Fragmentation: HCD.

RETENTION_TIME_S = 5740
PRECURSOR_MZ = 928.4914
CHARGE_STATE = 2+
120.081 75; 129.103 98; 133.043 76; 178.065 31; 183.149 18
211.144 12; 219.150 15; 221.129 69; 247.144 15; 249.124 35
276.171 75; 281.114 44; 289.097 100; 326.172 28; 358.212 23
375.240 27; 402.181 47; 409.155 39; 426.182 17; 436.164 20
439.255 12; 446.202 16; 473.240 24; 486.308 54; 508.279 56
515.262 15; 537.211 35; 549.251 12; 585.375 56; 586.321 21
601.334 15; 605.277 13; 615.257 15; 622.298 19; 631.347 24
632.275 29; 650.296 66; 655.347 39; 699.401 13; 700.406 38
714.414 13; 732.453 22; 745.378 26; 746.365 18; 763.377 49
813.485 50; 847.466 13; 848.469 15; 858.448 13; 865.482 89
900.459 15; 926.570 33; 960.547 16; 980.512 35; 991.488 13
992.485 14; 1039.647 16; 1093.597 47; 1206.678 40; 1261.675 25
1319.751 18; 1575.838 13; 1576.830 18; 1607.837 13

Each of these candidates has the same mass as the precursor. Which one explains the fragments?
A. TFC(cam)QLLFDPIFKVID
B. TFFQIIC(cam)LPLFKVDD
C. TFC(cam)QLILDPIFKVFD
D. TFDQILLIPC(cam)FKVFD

Choose C, TFC(cam)QLILDPIFKVFD.

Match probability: 99%
Fragment annotation: y2 at 281.114, y4 at 508.279, y5 at 655.347, y7 at 865.482, y8 at 980.512, y9 at 1093.597, y10 at 1206.678, y11 at 1319.751, y13 at 1607.837, b2 at 249.124, b3 at 409.155, b4 at 537.211, b5 at 650.296, b6 at 763.377, b8 at 991.488, b13 at 1575.838, y7-H2O at 847.466, y7-NH3 at 848.469, b5-H2O at 632.275, b6-H2O at 745.378, b6-NH3 at 746.365, b7-H2O at 858.448, a2 at 221.129, a5 at 622.298, int. PI-CO at 183.149, int. PI at 211.144, int. VF-CO at 219.150, int. VF at 247.144, int. FK at 276.171, int. C(cam)Q at 289.097, int. LDP at 326.172, int. PIF at 358.212, int. FKV at 375.240, int. C(cam)QL at 402.181, int. FC(cam)Q at 436.164, int. ILDP at 439.255, int. DPIF at 473.240, int. PIFK at 486.308, int. C(cam)QLI at 515.262, int. FC(cam)QL at 549.251, int. PIFKV at 585.375, immonium F at 120.081, immonium C(cam) at 133.043, b8 isotope at 992.485, b13 isotope at 1576.830